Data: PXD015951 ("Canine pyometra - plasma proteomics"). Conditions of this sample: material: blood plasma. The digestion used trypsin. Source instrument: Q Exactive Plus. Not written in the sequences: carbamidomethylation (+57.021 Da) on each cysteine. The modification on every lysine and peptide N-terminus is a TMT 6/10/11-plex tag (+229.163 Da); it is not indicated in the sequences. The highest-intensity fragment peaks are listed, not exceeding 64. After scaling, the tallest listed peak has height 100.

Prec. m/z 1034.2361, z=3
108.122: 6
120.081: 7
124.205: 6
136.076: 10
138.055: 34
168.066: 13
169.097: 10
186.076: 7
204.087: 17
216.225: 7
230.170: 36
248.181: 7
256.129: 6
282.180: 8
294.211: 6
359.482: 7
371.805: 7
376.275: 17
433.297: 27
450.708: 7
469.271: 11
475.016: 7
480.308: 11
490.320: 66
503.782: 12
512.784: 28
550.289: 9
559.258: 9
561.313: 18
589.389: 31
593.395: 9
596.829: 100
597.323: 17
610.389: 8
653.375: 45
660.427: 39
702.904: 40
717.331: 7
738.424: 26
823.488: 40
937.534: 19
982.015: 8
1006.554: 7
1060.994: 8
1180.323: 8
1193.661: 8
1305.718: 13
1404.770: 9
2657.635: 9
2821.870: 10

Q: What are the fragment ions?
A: 136.08 [immonium Y], 169.10 [int(PA)], 230.17 [tag ion], 256.13 [int(SPA)], 282.18 [int(PAL)], 376.28 [y1], 433.30 [y2], 469.27 [b6²⁺], 480.31 [b2], 490.32 [y3], 503.78 [b7-H2O²⁺], 512.78 [b7²⁺], 561.31 [b8²⁺], 589.39 [y4], 593.40 [b3], 596.83 [b9²⁺], 653.38 [b10²⁺], 660.43 [y5], 702.90 [b11²⁺], 738.42 [b12²⁺], 823.49 [y6], 937.53 [b6], 982.02 [b17²⁺], 1006.55 [b7-H2O], 1305.72 [b10]

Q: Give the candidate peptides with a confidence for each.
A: LHLQTDSPALVALGAMDMALYAVGGK, near certain

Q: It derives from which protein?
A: C4a anaphylatoxin (LOC481722, A0A8P0PB17), residues 742 to 767 (not unique: other genes encoding it, 1).

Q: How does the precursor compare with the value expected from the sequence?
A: Computed m/z 1034.2362, giving -0.1 ppm error.